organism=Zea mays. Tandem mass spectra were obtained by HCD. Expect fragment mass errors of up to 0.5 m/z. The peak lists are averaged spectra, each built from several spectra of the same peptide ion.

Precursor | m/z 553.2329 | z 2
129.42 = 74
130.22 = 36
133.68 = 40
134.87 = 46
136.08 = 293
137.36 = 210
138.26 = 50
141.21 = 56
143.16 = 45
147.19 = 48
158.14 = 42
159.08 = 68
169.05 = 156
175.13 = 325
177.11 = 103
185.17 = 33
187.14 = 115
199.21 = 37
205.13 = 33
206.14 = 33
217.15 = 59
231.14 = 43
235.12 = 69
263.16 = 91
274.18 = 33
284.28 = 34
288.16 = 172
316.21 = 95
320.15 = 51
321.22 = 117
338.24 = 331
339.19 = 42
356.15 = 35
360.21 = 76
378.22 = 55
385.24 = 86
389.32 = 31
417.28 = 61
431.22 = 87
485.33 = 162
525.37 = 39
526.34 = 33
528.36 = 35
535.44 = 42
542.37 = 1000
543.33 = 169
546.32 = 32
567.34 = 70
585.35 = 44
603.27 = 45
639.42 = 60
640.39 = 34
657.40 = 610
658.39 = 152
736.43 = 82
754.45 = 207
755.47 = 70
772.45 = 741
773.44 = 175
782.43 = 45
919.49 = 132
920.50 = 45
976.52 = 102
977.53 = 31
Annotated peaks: y1 (175.13); y2 (338.24); y3 (485.33); y4 (542.37); y5 (657.40); y6 (772.45); y7 (919.49); y8 (976.52); b2 (187.14); y1-NH3 (158.14); y2-NH3 (321.22); y4-NH3 (525.37); y5-H2O (639.42); y6-H2O (754.45); b2-H2O (169.05); b3-H2O (316.21); b4-H2O (431.22); b5-H2O (546.32); b6-H2O (603.27); a2 (159.08); imm. Y (136.08); y4 M+1 (543.33); y5 M+1 (658.39); y6 M+1 (773.44); y7 M+1 (920.50); y8 M+1 (977.53)
Likeliest peptide: EGFDDGFYR - 99%
Modifications: none | Calculated mass: 1104.4512 Da | Matched intensity: 70% | Backbone bonds with an ion: 8 of 8 | Order taken from the database: none